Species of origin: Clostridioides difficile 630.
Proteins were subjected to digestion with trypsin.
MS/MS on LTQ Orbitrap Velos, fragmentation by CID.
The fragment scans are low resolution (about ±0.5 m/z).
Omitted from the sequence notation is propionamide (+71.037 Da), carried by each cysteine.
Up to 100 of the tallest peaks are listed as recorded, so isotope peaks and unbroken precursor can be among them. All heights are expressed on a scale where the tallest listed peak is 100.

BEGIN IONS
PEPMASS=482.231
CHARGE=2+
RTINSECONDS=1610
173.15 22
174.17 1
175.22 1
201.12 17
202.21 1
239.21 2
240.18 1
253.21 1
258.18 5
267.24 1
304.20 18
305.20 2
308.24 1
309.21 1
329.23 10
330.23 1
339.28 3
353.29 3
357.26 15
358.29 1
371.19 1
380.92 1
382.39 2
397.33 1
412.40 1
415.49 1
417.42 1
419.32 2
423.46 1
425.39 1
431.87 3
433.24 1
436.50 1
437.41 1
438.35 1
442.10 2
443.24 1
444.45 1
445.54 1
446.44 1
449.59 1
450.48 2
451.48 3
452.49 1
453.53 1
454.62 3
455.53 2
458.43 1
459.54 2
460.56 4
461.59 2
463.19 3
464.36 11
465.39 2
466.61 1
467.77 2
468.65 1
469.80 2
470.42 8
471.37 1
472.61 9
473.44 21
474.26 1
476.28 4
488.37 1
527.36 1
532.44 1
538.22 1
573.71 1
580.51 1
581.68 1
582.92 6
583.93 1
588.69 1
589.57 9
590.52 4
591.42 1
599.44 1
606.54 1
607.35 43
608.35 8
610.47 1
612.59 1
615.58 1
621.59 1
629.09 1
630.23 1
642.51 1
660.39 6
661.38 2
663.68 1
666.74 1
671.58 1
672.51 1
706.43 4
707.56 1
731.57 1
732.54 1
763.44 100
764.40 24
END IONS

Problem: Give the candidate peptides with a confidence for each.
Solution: TVGVMGDER 0.99

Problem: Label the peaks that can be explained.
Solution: a2 (173.15); b2 (201.12); b3 (258.18); y2 (304.20); b4-H2O (339.28); b4 (357.26); b4 13C (358.29); y8++ (431.87); b5-H2O (470.42); b5-H2O 13C (471.37); parent-H2O++ (473.44); y4 (476.28); y5 (607.35); y5 13C (608.35); b7 (660.39); b7 13C (661.38); y6 (706.43); y6 13C (707.56); y7 (763.44); y7 13C (764.40)

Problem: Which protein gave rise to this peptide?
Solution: GMP synthase [glutamine-hydrolyzing] (guaA, Q18CT8), residues 442 to 450.

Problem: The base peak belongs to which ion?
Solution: The peak at m/z 763.44 is assigned to y7, which represents the last 7 residues (GVMGDER), charge 1+.

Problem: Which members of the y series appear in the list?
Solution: y2, y4, y5, y6, y7 and y8.